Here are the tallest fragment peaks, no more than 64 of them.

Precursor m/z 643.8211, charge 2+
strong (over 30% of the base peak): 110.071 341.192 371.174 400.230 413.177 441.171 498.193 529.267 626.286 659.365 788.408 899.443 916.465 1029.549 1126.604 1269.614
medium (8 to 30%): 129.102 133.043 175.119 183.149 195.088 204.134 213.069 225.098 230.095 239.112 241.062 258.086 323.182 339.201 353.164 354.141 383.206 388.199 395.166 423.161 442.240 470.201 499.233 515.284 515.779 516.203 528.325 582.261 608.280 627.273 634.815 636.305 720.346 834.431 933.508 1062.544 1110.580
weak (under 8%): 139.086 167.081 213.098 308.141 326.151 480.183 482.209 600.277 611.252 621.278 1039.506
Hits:
* C(cam)PLQEMKPQR, 0.99
Monoisotopic mass: 1285.6271 Da | Mass error: +0.4 ppm | Share of listed intensity explained: 42% | Cleavages seen: 8 of 9 | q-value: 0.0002 | Stretches of unproven order: P8-Q9
Labelled peaks:
m/z 916.465: y7
m/z 788.408: y6
m/z 371.174: b3
m/z 400.230: y3
m/z 1126.604: y9
m/z 659.365: y5
m/z 1029.549: y8
m/z 899.443: y7-NH3
m/z 175.119: y1
m/z 499.233: b4
m/z 634.815: prec-H2O²⁺
m/z 528.325: y4
m/z 133.043: a1
m/z 230.095: a2
m/z 383.206: y3-NH3
m/z 339.201: int(PLQ)
m/z 515.284: y8²⁺
m/z 353.164: b3-H2O
m/z 611.252: b5-NH3
m/z 482.209: b4-NH3

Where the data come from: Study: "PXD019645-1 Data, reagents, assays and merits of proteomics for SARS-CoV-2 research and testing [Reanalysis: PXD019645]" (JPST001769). Proteins were proteolysed with trypsin. Data were collected on Orbitrap Fusion Lumos.